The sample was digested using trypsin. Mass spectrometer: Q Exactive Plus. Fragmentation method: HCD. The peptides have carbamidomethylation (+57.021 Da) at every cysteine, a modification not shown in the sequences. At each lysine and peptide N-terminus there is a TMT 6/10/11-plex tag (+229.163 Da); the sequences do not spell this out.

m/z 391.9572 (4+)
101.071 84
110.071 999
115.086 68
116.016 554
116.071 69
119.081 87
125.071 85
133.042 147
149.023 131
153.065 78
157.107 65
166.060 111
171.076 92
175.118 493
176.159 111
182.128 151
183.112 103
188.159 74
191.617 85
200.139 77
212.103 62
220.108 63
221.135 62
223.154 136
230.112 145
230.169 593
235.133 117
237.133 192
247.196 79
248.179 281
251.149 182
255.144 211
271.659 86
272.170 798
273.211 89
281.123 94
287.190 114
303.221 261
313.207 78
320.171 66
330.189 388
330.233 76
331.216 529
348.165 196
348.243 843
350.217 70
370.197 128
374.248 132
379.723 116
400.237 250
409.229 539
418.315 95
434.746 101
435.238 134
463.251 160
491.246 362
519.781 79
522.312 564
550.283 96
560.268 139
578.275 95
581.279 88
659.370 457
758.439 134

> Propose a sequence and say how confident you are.
TCSTQVHLHPR
Confidence: 90%

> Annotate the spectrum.
101.07 (imm(Q)) | 110.07 (imm(H)) | 133.04 (imm(C(cam))) | 157.11 (y1-H2O) | 175.12 (y1) | 212.10 (int TQ-H2O) | 223.15 (int HL-CO) | 230.11 (int TQ) | 230.17 (cleaved tag) | 237.13 (int VH) | 251.15 (int HL) | 255.14 (y2-NH3) | 272.17 (y2) | 303.22 (a1) | 330.19 (y5++) | 331.22 (b1) | 350.22 (int VHL) | 379.72 (y6++) | 409.23 (y3) | 435.24 (y7-NH3++) | 463.25 (a2) | 491.25 (b2) | 522.31 (y4) | 550.28 (a3) | 560.27 (b3-H2O) | 578.28 (b3) | 659.37 (y5) | 758.44 (y6)

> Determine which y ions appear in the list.
y1, y2, y3, y4, y5 and y6.

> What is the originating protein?
Ubiquitin carboxyl-terminal hydrolase CYLD (Cyld, Q80TQ2), residues 815 to 825.